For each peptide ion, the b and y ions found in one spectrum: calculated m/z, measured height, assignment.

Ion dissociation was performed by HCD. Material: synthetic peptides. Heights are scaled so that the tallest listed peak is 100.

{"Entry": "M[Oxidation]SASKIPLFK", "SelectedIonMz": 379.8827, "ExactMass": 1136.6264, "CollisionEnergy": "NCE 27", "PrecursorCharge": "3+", "data": [[147.113,14,"y1"],[235.075,12,"b2"],[252.663,61,"y4++"],[261.123,1,"b5++"],[294.181,48,"y2"],[306.112,8,"b3"],[309.205,2,"y5++"],[317.665,1,"b6++"],[373.252,2,"y6++"],[393.144,9,"b4"],[407.265,18,"y3"],[416.768,8,"y7++"],[452.287,6,"y8++"],[495.803,8,"y9++"],[504.318,100,"y4"],[521.239,6,"b5"],[617.402,7,"y5"],[634.323,3,"b6"],[745.497,1,"y6"],[832.529,2,"y7"]]}

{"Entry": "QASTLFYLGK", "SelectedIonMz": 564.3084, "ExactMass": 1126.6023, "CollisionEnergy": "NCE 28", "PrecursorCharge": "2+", "data": [[147.113,9,"y1"],[200.103,21,"b2"],[204.134,49,"y2"],[287.135,4,"b3"],[317.218,33,"y3"],[370.721,2,"y6++"],[388.183,1,"b4"],[421.245,3,"y7++"],[464.761,3,"y8++"],[480.282,49,"y4"],[501.267,1,"b5"],[627.350,100,"y5"],[648.335,1,"b6"],[740.434,46,"y6"],[811.398,1,"b7"],[841.482,19,"y7"],[928.514,59,"y8"],[981.504,2,"b9"],[999.551,12,"y9"]]}

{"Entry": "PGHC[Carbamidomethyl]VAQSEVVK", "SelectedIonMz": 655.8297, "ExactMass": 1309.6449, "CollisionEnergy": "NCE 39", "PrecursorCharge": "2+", "data": [[147.113,100,"y1"],[155.081,60,"b2"],[246.181,40,"y2"],[292.140,38,"b3"],[345.250,21,"y3"],[452.171,28,"b4"],[551.240,17,"b5"],[622.277,20,"b6"],[837.367,26,"b8"],[966.410,37,"b9"],[1019.519,50,"y9"]]}

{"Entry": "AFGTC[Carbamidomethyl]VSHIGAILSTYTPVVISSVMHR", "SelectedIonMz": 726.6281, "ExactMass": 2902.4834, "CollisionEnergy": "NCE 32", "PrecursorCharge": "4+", "data": [[175.119,12,"y1"],[219.113,26,"b2"],[276.134,6,"b3"],[312.178,4,"y2"],[377.182,2,"b4"],[415.221,3,"y7++"],[443.218,9,"y3"],[464.755,5,"y8++"],[515.742,5,"b10++"],[551.261,8,"b11++"],[562.816,42,"y10++"],[607.803,4,"b12++"],[613.340,18,"y11++"],[629.319,20,"y5"],[664.345,6,"b13++"],[694.871,3,"y12++"],[707.861,4,"b14++"],[716.351,55,"y6"],[745.395,4,"y13++"],[788.911,10,"y14++"],[829.435,52,"y7"],[845.453,8,"y15++"],[860.372,4,"b8"],[890.440,5,"b17++"],[928.503,39,"y8"],[973.456,5,"b9"],[1027.572,13,"y9"],[1030.477,7,"b10"],[1101.515,27,"b11"],[1124.625,100,"y10"],[1214.599,11,"b12"],[1225.672,14,"y11"],[1327.683,3,"b13"],[1388.735,4,"y12"],[1489.783,3,"y13"]]}

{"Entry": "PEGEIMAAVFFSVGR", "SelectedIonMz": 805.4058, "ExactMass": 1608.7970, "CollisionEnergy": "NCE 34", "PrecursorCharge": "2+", "data": [[175.119,9,"y1"],[227.103,48,"b2"],[232.140,4,"y2"],[284.124,31,"b3"],[331.209,4,"y3"],[413.167,89,"b4"],[418.241,10,"y4"],[526.251,26,"b5"],[565.309,16,"y5"],[657.291,12,"b6"],[712.378,36,"y6"],[728.328,6,"b7"],[799.365,7,"b8"],[811.446,31,"y7"],[882.483,60,"y8"],[898.434,2,"b9"],[953.520,83,"y9"],[1084.561,100,"y10"],[1197.645,44,"y11"],[1326.688,8,"y12"],[1383.709,45,"y13"],[1512.752,9,"y14"]]}

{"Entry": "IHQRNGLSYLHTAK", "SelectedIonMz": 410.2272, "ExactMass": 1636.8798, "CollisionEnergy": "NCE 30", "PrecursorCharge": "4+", "data": [[147.113,73,"y1"],[218.150,23,"y2"],[228.632,18,"y4++"],[251.150,45,"b2"],[285.174,3,"y5++"],[319.198,38,"y3"],[353.691,24,"b6++"],[410.233,100,"b7++"],[453.749,31,"b8++"],[456.257,41,"y4"],[463.253,11,"y12+++"],[508.939,24,"y13+++"],[535.281,45,"b9++"],[569.341,25,"y5"],[732.404,11,"y6"],[819.436,31,"y7"],[1069.554,12,"b9"]]}

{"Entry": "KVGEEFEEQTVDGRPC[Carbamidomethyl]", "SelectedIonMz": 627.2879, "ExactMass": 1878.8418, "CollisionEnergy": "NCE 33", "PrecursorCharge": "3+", "data": [[179.048,32,"y1"],[228.171,3,"b2"],[276.101,18,"y2"],[285.192,1,"b3"],[352.163,2,"y6++"],[410.198,1,"b7++"],[414.235,4,"b4"],[432.202,2,"y3"],[474.719,2,"b8++"],[489.224,31,"y4"],[543.277,8,"b5"],[589.272,2,"b10++"],[604.251,100,"y5"],[690.346,10,"b6"],[703.319,30,"y6"],[804.367,17,"y7"],[819.388,15,"b7"],[932.425,3,"y8"],[948.431,9,"b8"],[1076.490,5,"b9"],[1177.537,2,"b10"]]}

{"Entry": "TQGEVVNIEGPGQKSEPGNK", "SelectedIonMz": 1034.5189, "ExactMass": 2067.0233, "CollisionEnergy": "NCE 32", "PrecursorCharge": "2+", "data": [[147.113,2,"y1"],[230.114,27,"b2"],[261.156,8,"y2"],[287.135,13,"b3"],[318.177,4,"y3"],[415.230,100,"y4"],[416.178,32,"b4"],[515.246,22,"b5"],[544.273,5,"y5"],[549.781,2,"y11++"],[614.314,13,"b6"],[631.305,17,"y6"],[727.865,6,"y14++"],[728.357,9,"b7"],[759.400,15,"y7"],[777.400,9,"y15++"],[826.934,8,"y16++"],[841.441,14,"b8"],[891.455,2,"y17++"],[919.966,20,"y18++"],[944.480,3,"y9"],[970.484,9,"b9"],[983.995,2,"y19++"],[1027.505,3,"b10"],[1041.532,28,"y10"],[1098.554,68,"y11"],[1227.596,53,"y12"],[1309.638,4,"b13"],[1340.680,18,"y13"],[1437.733,9,"b14"],[1454.723,43,"y14"],[1524.765,3,"b15"],[1553.792,24,"y15"],[1652.860,7,"y16"],[1653.808,24,"b16"],[1838.924,5,"y18"]]}

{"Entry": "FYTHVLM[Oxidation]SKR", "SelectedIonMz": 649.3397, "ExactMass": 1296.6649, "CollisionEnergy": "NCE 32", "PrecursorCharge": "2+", "data": [[175.119,58,"y1"],[303.214,7,"y2"],[311.139,39,"b2"],[390.246,14,"y3"],[412.187,9,"b3"],[443.750,87,"y7++"],[494.274,100,"y8++"],[537.281,21,"y4"],[549.246,30,"b4"],[575.805,31,"y9++"],[648.314,29,"b5"],[650.365,84,"y5"],[749.434,75,"y6"],[761.398,7,"b6"],[886.493,40,"y7"],[908.433,5,"b7"],[987.540,38,"y8"],[1123.560,11,"b9"],[1150.604,5,"y9"]]}

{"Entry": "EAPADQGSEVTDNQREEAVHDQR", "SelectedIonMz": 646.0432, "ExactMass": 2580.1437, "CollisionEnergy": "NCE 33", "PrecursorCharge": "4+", "data": [[175.119,12,"y1"],[201.087,47,"b2"],[278.135,24,"y4++"],[298.140,6,"b3"],[303.178,82,"y2"],[327.670,9,"y5++"],[418.204,9,"y3"],[533.249,13,"y13+++"],[555.263,19,"y4"],[566.271,12,"y14+++"],[634.311,8,"y10++"],[638.296,11,"y16+++"],[657.303,25,"y17+++"],[691.332,26,"y11++"],[725.369,10,"y6"],[738.332,14,"y19+++"],[748.845,31,"y12++"],[794.362,62,"y21+++"],[799.369,100,"y13++"],[799.856,65,"b15++"],[848.904,52,"y14++"],[864.377,10,"b16++"],[913.425,23,"y15++"],[956.941,22,"y16++"],[985.452,67,"y17++"],[1106.994,13,"y19++"],[1142.513,8,"y20++"]]}

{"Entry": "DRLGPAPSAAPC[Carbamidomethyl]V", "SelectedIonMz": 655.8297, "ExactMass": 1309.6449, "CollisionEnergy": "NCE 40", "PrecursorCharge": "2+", "data": [[118.086,2,"y1"],[272.135,8,"b2"],[278.117,89,"y2"],[305.669,1,"b6++"],[354.195,4,"b7++"],[375.170,100,"y3"],[385.219,3,"b3"],[397.711,2,"b8++"],[433.230,2,"b9++"],[442.241,4,"b4"],[446.207,4,"y4"],[468.749,1,"b10++"],[539.294,2,"b5"],[610.331,28,"b6"],[701.329,1,"y7"],[707.383,1,"b7"],[794.416,13,"b8"],[865.453,32,"b9"],[936.490,46,"b10"],[1193.573,1,"b12"]]}

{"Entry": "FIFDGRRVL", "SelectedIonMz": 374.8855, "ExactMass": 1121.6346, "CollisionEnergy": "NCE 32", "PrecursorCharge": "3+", "data": [[132.102,3,"y1"],[261.160,4,"b2"],[300.701,90,"y5++"],[358.214,7,"y6++"],[387.271,4,"y3"],[431.748,100,"y7++"],[488.290,45,"y8++"],[715.421,1,"y6"]]}